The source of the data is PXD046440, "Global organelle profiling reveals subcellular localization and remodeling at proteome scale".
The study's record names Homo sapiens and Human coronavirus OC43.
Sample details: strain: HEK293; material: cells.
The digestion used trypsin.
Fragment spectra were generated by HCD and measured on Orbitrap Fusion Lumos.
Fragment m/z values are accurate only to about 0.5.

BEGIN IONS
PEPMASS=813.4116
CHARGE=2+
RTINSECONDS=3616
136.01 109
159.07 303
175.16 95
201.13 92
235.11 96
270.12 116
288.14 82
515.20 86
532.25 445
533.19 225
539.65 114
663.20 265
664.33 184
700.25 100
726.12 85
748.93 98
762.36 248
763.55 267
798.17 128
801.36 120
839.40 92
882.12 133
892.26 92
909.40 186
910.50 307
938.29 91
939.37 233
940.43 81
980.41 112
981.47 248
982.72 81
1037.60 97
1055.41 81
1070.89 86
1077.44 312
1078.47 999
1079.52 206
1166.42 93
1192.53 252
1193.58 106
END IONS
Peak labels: 175.16: y1, 532.25: y4, 663.20: y5, 762.36: y6, 909.40: y7, 980.41: y8, 1077.44: y9, 539.65: y9 2+, 201.13: b2, 515.20: y4-NH3, 700.25: b7-NH3, 270.12: y2-H2O or b3-H2O, 288.14: y2 or b3
Proposed peptides:
1) LSSM(+15.99)NPAFVMPFLR (99%)
Share of listed intensity explained: 32%
Cleavages seen: 8 of 13
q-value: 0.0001
Species: Homo sapiens
Observed mass: 1624.809 Da
Residues whose order the peaks leave open: L1-S2, S3-N5, P11-L13